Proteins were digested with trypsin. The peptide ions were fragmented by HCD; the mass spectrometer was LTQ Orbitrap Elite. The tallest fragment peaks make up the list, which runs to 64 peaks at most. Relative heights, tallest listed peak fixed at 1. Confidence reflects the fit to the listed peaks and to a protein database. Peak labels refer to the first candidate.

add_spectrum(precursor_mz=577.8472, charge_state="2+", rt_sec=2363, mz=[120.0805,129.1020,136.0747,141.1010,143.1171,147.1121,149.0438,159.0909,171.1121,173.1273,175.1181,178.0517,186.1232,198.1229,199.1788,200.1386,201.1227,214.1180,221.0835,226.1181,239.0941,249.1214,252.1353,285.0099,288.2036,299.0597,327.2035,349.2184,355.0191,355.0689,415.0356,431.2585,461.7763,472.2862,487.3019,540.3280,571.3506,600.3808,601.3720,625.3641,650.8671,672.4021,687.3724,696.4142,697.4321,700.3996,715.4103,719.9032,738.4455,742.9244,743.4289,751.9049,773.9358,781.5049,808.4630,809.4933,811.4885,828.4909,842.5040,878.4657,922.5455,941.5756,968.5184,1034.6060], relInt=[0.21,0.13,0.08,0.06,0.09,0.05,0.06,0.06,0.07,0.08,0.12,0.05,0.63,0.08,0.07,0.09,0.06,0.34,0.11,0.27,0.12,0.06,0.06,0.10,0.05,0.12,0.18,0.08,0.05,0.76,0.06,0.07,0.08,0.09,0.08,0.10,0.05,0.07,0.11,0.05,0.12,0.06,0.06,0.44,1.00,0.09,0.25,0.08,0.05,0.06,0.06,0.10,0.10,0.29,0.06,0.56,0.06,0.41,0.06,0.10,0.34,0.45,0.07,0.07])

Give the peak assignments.
147.11 -> y1 +K | 431.26 -> y4 +NIG | 601.37 -> y6 +GI | 715.41 -> y7 +N | 828.49 -> y8 +I | 941.58 -> y9 +I | 214.12 -> b2 +NV | 327.20 -> b3 +I | 129.10 -> y1-H2O | 186.12 -> a2

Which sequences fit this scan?
1. NVIINGINIGK [0.99]

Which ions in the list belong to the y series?
y1, y4, y6, y7, y8 and y9.